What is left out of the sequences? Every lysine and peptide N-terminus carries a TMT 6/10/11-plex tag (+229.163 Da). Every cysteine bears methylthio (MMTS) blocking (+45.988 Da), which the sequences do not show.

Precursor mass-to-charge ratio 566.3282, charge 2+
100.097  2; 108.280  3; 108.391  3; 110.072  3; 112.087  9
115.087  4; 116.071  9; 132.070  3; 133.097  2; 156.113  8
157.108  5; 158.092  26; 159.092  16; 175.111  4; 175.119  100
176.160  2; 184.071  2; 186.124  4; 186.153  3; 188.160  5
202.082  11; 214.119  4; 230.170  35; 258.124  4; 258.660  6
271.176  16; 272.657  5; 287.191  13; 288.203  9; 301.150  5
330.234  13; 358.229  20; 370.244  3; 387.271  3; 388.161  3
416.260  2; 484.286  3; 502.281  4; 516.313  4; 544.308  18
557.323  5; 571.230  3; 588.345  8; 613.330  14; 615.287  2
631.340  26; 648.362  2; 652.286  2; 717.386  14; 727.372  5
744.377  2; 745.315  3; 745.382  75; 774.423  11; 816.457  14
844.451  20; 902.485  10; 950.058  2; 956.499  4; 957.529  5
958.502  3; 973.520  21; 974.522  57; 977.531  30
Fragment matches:
- y1 +R, 175.119
- y2 +L, 288.203
- y3 +V, 387.271
- y5 +SN, 588.345
- y6 +W, 774.423
- b1 +G, 287.191
- b2 +A, 358.229
- b3 +W, 544.308
- b4 +S, 631.340
- b5 +N, 745.382
- b6 +V, 844.451
- b7 +L, 957.529
- y1-H2O, 157.108
- y1-NH3, 158.092
- y2-NH3, 271.176
- y3-NH3, 370.244
- y4-NH3, 484.286
- b4-H2O, 613.330
- b5-H2O, 727.372
- a2, 330.234
- a3, 516.313
- a5, 717.386
- a6, 816.457
- p-H2O²⁺, 557.323
- internal-SN-H2O, 184.071
- internal-NV-CO, 186.124
- internal-SN, 202.082
- internal-NV, 214.119
- internal-AW, 258.124
- internal-SNV, 301.150
- internal-WSN, 388.161
- imm(R-NH3), 112.087
- imm(W), 159.092
- tag ion, 230.170
Peptide: GAWSNVLR, probability 99%
Theoretical neutral mass: 1130.6399 Da; Mass error: +1.7 ppm; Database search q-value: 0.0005; Measured neutral mass: 1130.642 Da

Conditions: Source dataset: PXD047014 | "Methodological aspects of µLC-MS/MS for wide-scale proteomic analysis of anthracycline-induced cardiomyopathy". The origin of the sample is Oryctolagus cuniculus. Peptides were produced with trypsin as the protease. Run on Q Exactive, fragmented with HCD.